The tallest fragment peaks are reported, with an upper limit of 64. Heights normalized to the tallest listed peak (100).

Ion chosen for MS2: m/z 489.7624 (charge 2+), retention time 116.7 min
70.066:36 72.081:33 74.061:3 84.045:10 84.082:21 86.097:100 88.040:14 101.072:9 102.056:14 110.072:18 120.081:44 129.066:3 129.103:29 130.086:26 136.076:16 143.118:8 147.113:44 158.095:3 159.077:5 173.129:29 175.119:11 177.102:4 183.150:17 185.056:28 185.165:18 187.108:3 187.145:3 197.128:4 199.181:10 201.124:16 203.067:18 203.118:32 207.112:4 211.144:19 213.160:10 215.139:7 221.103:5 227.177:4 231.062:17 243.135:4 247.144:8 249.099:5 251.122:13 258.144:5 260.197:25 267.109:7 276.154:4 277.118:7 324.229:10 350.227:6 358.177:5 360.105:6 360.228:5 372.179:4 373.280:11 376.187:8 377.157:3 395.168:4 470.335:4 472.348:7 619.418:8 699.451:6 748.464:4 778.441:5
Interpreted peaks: 72.08 imm(V), 84.05 imm(E-H2O), 84.08 imm(K-NH3), 86.10 imm(L/I), 88.04 a(1)+, 102.06 imm(E), 120.08 imm(F), 129.10 y(1)-H2O+, 130.09 y(1)-NH3+, 147.11 y(1)+, 185.17 int. VL-CO, 199.18 int. LL-CO, 203.07 a(2)+, 213.16 int. VL, 227.18 int. LL, 231.06 b(2)+, 247.14 int. FV, 260.20 y(2)+, 277.12 int. EF, 358.18 int. EFV-H2O, 360.11 b(3)+, 360.23 int. FVL, 373.28 y(3)+, 376.19 int. EFV, 472.35 y(4)+, 619.42 y(5)+, 748.46 y(6)+
Candidate peptides: {"DDEFVLLK": "99%"}
Chemical formula: C45H71N9O15
Calculated monoisotopic mass: 977.5070 Da
Mass error: +3.4 ppm
Explained intensity: 58%
Protein's organism: Caenorhabditis elegans
Neutral mass: 977.510 Da
Residues the ladder does not order: none

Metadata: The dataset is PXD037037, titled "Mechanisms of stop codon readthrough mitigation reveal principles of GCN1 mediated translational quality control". The study covers Caenorhabditis elegans and Homo sapiens. Digestion of the proteins employed trypsin. Fragmentation: HCD; instrument: Q Exactive HF.